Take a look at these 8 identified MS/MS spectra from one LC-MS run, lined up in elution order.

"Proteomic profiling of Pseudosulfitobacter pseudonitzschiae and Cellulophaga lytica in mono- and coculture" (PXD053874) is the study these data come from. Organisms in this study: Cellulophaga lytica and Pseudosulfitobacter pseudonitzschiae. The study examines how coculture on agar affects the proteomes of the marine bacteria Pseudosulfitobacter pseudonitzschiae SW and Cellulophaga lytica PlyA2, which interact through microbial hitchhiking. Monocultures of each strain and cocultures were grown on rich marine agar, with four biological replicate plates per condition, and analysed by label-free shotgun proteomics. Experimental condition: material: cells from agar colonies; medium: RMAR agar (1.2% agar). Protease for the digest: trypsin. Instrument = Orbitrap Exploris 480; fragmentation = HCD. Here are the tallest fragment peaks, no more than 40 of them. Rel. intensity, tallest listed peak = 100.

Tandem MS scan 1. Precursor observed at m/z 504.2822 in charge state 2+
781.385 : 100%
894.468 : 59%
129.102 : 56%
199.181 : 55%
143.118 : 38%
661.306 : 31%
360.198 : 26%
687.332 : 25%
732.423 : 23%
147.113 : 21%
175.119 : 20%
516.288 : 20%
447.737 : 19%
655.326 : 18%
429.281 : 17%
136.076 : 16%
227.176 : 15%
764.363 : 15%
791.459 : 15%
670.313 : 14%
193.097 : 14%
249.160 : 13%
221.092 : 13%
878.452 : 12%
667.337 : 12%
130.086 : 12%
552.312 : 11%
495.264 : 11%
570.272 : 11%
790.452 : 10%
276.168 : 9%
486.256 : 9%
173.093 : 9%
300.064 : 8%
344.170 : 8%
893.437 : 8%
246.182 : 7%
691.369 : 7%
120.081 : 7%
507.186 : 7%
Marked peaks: y1 = 147.113, y4 = 552.312, y5 = 667.337, y6 = 781.385, y7 = 894.468, y7(2+) = 447.737, b2 = 227.176, y1-H2O = 129.102, y1-NH3 = 130.086, y6-NH3 = 764.363, a2 = 199.181, NDNY internal = 507.186, imm. Y = 136.076
Candidate: ILNDNYKK [high]

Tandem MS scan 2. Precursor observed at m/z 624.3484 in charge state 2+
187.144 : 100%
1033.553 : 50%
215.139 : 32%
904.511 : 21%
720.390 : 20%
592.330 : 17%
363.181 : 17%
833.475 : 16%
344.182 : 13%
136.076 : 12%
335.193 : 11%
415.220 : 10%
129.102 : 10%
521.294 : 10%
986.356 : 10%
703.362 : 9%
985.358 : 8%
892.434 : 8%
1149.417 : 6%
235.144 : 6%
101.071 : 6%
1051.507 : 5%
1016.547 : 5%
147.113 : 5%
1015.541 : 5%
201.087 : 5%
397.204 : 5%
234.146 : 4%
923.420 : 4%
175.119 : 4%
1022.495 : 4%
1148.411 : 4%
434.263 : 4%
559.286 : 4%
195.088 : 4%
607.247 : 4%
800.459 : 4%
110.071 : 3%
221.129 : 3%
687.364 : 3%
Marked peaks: y1 = 147.113, y2 = 234.146, y3 = 335.193, y4 = 434.263, y5 = 521.294, y6 = 592.330, y7 = 720.390, y8 = 833.475, y9 = 904.511, y10 = 1033.553, b2 = 215.139, b3 = 344.182, b4 = 415.220, y1-H2O = 129.102, y7-NH3 = 703.362, y10-H2O = 1015.541, a2 = 187.144, EA internal = 201.087, imm. Q = 101.071, y10-H2O 13C = 1016.547
Candidate: TIEALQASVTSK [high]

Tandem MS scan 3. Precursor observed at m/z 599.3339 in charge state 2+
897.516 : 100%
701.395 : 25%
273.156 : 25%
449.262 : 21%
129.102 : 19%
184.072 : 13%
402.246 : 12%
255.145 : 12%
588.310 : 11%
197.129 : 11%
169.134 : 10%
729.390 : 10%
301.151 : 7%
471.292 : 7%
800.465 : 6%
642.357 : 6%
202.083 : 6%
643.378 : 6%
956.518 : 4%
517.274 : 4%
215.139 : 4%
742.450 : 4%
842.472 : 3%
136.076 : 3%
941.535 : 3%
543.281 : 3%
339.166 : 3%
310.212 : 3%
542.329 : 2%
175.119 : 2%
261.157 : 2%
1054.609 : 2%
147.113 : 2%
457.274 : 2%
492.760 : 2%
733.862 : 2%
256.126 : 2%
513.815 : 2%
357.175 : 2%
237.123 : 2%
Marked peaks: y1 = 175.119, y4 = 402.246, y5 = 517.274, y6 = 588.310, y7 = 701.395, y8 = 800.465, y9 = 897.516, y9(2+) = 449.262, b3 = 202.083, b4 = 301.151, b3-H2O = 184.072, a4 = 273.156, VP-CO internal = 169.134, VP internal = 197.129, PVI internal = 310.212, IADG internal = 357.175
Candidate: GSGVPVIADGGIR [high]

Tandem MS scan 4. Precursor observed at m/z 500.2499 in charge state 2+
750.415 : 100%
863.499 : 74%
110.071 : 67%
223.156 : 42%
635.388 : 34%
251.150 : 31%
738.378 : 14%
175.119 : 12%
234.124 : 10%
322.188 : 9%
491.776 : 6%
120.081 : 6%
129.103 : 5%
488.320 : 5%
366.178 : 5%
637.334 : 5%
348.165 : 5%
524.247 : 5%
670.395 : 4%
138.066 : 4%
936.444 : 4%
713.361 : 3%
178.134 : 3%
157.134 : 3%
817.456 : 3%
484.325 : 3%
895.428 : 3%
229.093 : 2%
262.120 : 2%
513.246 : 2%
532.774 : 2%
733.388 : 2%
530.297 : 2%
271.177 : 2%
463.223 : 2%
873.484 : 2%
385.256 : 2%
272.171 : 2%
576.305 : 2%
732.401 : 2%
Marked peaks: y1 = 175.119, y2 = 322.188, y4 = 524.247, y5 = 637.334, y6 = 738.378, b2 = 262.120, a2 = 234.124, imm. F = 120.081
Candidate: NFTISDFR [fairly high]
Likely co-fragmented peptide: GGNVLNKFDAVIPR (3+), giving b3 = 229.093, y2 = 272.171, y3 = 385.256, y4 = 484.325, y7 = 817.456

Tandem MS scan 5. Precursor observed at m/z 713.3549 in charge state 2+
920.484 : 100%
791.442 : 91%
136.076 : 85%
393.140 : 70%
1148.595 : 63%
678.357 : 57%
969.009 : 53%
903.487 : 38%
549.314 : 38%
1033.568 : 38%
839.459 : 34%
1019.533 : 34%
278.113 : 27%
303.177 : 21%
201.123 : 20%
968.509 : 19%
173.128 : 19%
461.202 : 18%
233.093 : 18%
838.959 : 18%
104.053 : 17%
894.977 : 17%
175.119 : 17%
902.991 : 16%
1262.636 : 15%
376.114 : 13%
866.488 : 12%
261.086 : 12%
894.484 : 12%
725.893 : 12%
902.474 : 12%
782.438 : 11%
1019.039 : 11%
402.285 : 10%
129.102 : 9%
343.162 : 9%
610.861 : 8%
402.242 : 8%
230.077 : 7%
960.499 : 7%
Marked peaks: y1 = 175.119, y3 = 303.177, y4 = 402.242, y5 = 549.314, y6 = 678.357, y7 = 791.442, y8 = 920.484, y9 = 1033.568, y10 = 1148.595, y11 = 1262.636, b2 = 278.113, b3 = 393.140, y8-H2O = 902.474, b2-NH3 = 261.086, b3-NH3 = 376.114, ND internal = 230.077, NDL internal = 343.162, imm. Y = 136.076
Candidate: YNDLELEFVGAR [high]

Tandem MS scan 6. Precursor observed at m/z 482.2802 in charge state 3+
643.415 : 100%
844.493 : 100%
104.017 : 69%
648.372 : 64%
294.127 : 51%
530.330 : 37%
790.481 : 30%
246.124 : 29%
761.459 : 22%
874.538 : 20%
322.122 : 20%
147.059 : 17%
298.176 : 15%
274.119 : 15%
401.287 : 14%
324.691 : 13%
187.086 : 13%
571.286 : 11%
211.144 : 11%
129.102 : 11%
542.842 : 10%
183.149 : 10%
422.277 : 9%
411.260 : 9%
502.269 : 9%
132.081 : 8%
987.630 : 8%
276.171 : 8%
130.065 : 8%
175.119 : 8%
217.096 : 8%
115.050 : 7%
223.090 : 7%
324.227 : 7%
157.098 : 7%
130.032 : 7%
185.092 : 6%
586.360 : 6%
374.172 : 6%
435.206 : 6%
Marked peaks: y3 = 422.277, y5 = 648.372, y5(2+) = 324.691, y6 = 761.459, y7 = 874.538, y8 = 987.630, y9(2+) = 542.842, y10(2+) = 586.360, b2 = 274.119, b5 = 571.286, y1-H2O = 129.102, a2 = 246.124, SPI internal = 298.176, PII internal = 324.227, PEF internal = 374.172, SPII internal = 411.260, PEFK internal = 502.269
Candidate: SWSPIILPEFKK [high]

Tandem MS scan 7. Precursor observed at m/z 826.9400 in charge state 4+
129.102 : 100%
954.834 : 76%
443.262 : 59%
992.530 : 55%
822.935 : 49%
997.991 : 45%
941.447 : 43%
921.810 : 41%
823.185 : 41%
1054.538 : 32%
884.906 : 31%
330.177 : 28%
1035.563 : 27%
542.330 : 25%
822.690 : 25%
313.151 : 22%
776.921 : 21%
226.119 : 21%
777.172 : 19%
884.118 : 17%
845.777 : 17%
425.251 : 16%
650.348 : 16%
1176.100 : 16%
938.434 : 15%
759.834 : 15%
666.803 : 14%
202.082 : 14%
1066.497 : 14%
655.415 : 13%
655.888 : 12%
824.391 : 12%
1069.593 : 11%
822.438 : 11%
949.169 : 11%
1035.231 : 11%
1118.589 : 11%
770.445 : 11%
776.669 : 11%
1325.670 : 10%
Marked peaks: y6 = 650.348, y7 = 824.391, y8 = 938.434, y9 = 1066.497, y11(2+) = 666.803, y13(2+) = 759.834, y15(2+) = 884.906, y16(2+) = 941.447, y17(2+) = 997.991, y18(2+) = 1054.538, y19(2+) = 1118.589, y20(2+) = 1176.100, y22(3+) = 845.777, y23(2+) = 1325.670, y23(3+) = 884.118, y24(3+) = 921.810, y25(3+) = 954.834, y26(3+) = 992.530, y27(3+) = 1035.231, y27(4+) = 776.669, b2 = 202.082, b3 = 330.177, b4 = 443.262, b5 = 542.330, b6 = 655.415, b7 = 770.445, b10 = 1069.593, b12(2+) = 655.888, b3-NH3 = 313.151, b4-H2O = 425.251, precursor-H2O(4+) = 822.438, precursor-NH3(4+) = 822.690, y27(4+) 13C = 776.921, y27(4+) 13C2 = 777.172, precursor-NH3(4+) 13C = 822.935, precursor-NH3(4+) 13C2 = 823.185, y27(3+) 13C = 1035.563
Candidate: SNKIVIDALDKLLILHADHEQNC[+71.0371]STSTVR [fairly high]

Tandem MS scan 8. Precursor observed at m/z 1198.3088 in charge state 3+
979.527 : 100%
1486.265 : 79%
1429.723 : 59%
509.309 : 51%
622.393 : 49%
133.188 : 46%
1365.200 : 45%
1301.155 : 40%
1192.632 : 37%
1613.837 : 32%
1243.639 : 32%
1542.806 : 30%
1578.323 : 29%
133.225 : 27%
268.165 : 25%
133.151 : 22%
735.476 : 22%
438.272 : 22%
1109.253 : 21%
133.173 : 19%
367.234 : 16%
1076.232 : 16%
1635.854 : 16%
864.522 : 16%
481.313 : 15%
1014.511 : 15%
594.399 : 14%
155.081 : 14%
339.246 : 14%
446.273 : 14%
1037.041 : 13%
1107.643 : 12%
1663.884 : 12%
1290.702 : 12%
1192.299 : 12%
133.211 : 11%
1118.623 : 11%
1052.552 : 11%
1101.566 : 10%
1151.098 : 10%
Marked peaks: y4 = 446.273, y19(2+) = 979.527, y20(2+) = 1037.041, y21(2+) = 1101.566, y22(2+) = 1151.098, y24(2+) = 1243.639, y25(2+) = 1301.155, y26(2+) = 1365.200, y27(2+) = 1429.723, y28(2+) = 1486.265, y29(2+) = 1542.806, y30(2+) = 1578.323, y31(2+) = 1613.837, y32(3+) = 1109.253, b2 = 155.081, b3 = 268.165, b4 = 367.234, b5 = 438.272, b6 = 509.309, b7 = 622.393, b8 = 735.476, b9 = 864.522, b11 = 1107.643, b16 = 1635.854, b21(2+) = 1118.623, a6 = 481.313, a7 = 594.399, precursor-H2O(3+) = 1192.299, precursor-NH3(3+) = 1192.632
Candidate: GPIVAAILEKDNAVEDFRALIGATNPAEAAEGTIR [high]